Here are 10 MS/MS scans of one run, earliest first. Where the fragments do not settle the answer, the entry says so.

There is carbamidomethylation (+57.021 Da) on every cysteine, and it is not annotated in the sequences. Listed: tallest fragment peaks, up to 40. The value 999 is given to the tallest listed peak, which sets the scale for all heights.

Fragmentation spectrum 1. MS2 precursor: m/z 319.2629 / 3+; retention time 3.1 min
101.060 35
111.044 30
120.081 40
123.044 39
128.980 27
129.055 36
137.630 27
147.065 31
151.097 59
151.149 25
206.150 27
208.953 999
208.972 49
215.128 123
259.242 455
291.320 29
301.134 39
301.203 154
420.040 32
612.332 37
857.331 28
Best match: not identified

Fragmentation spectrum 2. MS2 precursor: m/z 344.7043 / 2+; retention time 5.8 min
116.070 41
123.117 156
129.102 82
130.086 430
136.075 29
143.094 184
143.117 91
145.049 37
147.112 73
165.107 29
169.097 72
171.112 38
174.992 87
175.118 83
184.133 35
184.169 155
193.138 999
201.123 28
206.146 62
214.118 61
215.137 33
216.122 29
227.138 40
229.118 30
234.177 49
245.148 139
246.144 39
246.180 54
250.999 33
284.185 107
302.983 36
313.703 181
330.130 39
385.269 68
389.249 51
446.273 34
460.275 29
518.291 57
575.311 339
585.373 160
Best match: no confident match

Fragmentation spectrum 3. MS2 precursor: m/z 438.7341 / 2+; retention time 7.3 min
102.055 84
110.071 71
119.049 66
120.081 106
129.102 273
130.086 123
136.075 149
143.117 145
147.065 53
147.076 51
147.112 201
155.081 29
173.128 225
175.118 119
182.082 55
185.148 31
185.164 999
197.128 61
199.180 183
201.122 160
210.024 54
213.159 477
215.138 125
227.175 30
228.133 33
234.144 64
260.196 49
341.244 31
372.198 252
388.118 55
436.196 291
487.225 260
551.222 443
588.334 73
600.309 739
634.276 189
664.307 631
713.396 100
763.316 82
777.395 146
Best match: VLLDGM(+15.99)GR
P(correct): 90%
Not ruled out: n/a
PTMs: oxidation on M6 | Intensity explained: 64% | Bond coverage: 5 of 7 | Residues the ladder does not order: G5-G7
Explained peaks: 175.12: y1, 436.20: y4, 551.22: y5, 664.31: y6, 777.40: y7, 213.16: b2, 372.20: y4-CH4SO, 487.23: y5-CH4SO, 600.31: y6-CH4SO, 713.40: y7-CH4SO, 185.16: a2, 199.18: int. LL-CO, 227.18: int. LL

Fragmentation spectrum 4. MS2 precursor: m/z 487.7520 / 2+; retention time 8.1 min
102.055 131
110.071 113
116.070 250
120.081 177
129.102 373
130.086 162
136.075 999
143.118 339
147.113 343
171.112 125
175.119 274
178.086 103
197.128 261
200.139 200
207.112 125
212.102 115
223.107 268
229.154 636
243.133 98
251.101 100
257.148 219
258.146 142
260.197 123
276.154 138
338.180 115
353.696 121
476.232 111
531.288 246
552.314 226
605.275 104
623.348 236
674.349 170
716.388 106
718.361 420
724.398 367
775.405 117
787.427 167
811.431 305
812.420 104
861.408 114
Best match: YSTATIYR
P(correct): 95%
Not ruled out: n/a
PTMs: none | Intensity explained: 34% | Bond coverage: 6 of 7 | Residues the ladder does not order: T5-I6
Explained peaks: 175.12: y1, 338.18: y2, 552.31: y4, 623.35: y5, 724.40: y6, 811.43: y7, 251.10: b2, 353.70: y6-H2O²⁺, 223.11: a2, 136.08: imm(Y)

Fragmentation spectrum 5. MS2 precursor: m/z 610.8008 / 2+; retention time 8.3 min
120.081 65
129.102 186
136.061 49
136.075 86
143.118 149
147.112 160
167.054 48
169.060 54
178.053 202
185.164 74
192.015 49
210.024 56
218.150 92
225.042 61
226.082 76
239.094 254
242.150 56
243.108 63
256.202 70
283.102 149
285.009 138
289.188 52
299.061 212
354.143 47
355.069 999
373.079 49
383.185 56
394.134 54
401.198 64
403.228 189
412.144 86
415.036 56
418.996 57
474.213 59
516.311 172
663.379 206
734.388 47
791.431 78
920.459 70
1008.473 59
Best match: no peptide assigned

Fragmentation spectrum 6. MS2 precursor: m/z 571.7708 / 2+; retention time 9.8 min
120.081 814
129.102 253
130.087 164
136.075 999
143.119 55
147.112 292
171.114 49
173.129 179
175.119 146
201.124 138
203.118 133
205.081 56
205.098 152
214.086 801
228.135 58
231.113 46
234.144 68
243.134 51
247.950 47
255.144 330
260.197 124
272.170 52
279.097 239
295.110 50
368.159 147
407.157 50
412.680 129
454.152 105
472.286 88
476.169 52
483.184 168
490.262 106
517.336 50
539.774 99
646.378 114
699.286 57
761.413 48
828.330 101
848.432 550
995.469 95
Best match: FM(+15.99)SDEGSIIK
P(correct): 95%
Not ruled out: n/a
PTMs: oxidation on M2 | Intensity explained: 37% | Bond coverage: 7 of 9 | Residues the ladder does not order: G6-I8
Explained peaks: 147.11: y1, 260.20: y2, 517.34: y5, 646.38: y6, 761.41: y7, 848.43: y8, 995.47: y9, 295.11: b2, 129.10: y1-H2O, 130.09: y1-NH3, 231.11: b2-CH4SO, 539.77: p-CH4SO²⁺, 120.08: imm(F)

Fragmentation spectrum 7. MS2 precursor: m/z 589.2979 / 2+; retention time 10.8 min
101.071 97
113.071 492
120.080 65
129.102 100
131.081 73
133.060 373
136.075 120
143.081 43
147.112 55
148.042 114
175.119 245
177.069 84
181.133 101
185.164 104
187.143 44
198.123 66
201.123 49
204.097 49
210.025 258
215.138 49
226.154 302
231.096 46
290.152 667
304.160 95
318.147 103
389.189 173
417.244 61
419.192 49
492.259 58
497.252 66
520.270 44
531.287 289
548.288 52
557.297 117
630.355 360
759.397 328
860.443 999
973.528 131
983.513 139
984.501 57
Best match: CLCLVNLER with an M+1 precursor
P(correct): 35%
Not ruled out: M(+15.99)GIEARDEIK (prob. 15%); something else (prob. 50%)
Explained peaks under the best match: 175.12: y1, 304.16: y2, 417.24: y3, 531.29: y4, 630.36: y5

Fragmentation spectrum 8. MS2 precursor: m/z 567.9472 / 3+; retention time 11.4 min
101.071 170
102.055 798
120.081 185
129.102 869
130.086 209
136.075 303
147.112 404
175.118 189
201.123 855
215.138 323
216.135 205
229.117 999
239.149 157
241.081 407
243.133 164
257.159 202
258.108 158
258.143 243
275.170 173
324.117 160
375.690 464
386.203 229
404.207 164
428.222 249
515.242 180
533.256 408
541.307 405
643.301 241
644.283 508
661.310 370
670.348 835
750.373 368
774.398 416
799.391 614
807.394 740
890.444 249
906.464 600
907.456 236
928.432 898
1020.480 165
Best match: VTGNDKGVCTAEPTPR
P(correct): 40%
Not ruled out: SISNISDNANYDFIK with an M+1 precursor (prob. 20%); something else (prob. 40%)
Explained peaks under the best match: 175.12: y1, 670.35: y6, 201.12: b2, 258.14: b3, 386.20: b8²⁺, 102.06: imm(E)

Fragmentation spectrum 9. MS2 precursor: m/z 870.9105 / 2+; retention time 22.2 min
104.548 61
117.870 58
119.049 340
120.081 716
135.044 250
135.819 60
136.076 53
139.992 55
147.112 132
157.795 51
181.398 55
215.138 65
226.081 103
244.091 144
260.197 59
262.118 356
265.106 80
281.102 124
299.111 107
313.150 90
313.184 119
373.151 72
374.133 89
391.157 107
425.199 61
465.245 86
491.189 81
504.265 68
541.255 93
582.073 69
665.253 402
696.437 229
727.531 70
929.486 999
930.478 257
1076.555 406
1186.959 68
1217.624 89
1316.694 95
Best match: (-17.03)-QYFNEFPNTLDEIK
P(correct): 65%
Not ruled out: something else (prob. 35%)
Explained peaks: 147.11: y1, 260.20: y2, 504.27: y4, 929.49: y8, 465.25: y8²⁺, 1076.56: y9, 665.25: b5, 215.14: int. TL, 226.08: int. NE-H2O, 244.09: int. NE, 262.12: int. FN, 313.15: int. PNT, 373.15: int. FNE-H2O, 391.16: int. FNE, 541.26: int. PNTLD, 120.08: imm(F), 136.08: imm(Y)

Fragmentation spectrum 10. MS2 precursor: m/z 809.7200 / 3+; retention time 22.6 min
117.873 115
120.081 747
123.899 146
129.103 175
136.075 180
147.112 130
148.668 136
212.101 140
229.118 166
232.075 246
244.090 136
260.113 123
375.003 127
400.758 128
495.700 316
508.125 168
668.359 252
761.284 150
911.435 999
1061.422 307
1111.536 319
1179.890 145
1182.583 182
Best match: ACFDGNIDPALAASIDQFSSSIK
P(correct): 90%
Not ruled out: n/a
PTMs: only the fixed ones | Intensity explained: 69% | Bond coverage: 7 of 22 | Residues the ladder does not order: A1-C2, F3-A10, L11-A12, S14-I15, D16-Q17, F18-I22
Explained peaks: 147.11: y1, 668.36: y6, 911.44: y8, 1111.54: y10, 1182.58: y11, 232.08: b2, 1061.42: b10, 129.10: y1-H2O, 761.28: b7-NH3, 229.12: int. ID, 244.09: int. DQ, 120.08: imm(F)

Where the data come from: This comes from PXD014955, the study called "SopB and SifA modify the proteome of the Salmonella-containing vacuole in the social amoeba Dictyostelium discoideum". Species listed for the study: Dictyostelium discoideum and Salmonella enterica subsp. enterica serovar Typhimurium str. 14028S. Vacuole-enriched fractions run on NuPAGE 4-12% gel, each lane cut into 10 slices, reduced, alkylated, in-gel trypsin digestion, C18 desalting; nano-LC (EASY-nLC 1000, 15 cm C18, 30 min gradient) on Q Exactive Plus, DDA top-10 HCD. Recorded for this sample: fraction: gel slice 2. The proteins had been digested by trypsin. The method of fragmentation was HCD.